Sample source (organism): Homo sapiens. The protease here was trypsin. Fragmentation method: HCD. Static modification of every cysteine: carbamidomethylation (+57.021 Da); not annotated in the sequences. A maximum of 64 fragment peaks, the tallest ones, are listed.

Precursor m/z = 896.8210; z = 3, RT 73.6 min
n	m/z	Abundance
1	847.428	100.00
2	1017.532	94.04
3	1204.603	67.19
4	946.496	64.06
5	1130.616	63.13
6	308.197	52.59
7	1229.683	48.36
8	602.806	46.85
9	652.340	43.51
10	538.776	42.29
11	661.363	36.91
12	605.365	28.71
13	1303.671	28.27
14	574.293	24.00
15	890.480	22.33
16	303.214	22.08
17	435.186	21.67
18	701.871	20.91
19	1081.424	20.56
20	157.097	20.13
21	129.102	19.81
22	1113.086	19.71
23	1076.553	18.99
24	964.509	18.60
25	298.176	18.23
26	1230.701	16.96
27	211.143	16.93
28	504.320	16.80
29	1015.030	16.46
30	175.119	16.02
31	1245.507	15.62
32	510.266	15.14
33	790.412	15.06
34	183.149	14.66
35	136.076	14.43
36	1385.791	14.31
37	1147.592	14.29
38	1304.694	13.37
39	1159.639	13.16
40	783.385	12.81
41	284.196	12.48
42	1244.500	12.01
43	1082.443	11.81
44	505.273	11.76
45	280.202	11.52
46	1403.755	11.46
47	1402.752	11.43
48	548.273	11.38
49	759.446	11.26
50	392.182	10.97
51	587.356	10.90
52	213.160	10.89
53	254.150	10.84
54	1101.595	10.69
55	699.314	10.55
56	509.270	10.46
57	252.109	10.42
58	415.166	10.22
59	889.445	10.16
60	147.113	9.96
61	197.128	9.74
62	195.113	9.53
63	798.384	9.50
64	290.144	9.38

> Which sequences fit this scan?
(carb)-LPPLPVTPGMEGAGVVIAVGEGVSDRK
Posterior probability: 99%
Other possibilities: none

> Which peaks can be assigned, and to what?
y8	847.43
y10	1017.53
y9	946.50
y11	1130.62
int(PPL)	308.20
y12	1229.68
y6	661.36
int(PPLPVT)	605.37
b13	1303.67
y2	303.21
b1	157.10
a1	129.10
y23^2	1113.09
int(PVT)	298.18
int(PL)	211.14
int(PPLPV)	504.32
y21^2	1015.03
y7	790.41
int(PL-CO)	183.15
int(VIA)	284.20
y4	505.27
int(VI)	213.16
b2	254.15
y10^2	509.27
int(PGME)	415.17
y1	147.11
int(PV)	197.13
int(PP)	195.11

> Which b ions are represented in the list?
b1, b2 and b13.

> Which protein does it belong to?
Synaptic vesicle membrane protein VAT-1 homolog (VAT1, Q99536), residues 103 to 129.

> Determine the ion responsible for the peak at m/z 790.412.
Peak at m/z 790.412, assigned y7: the last 7 residues (EGVSDRK), charge 1+.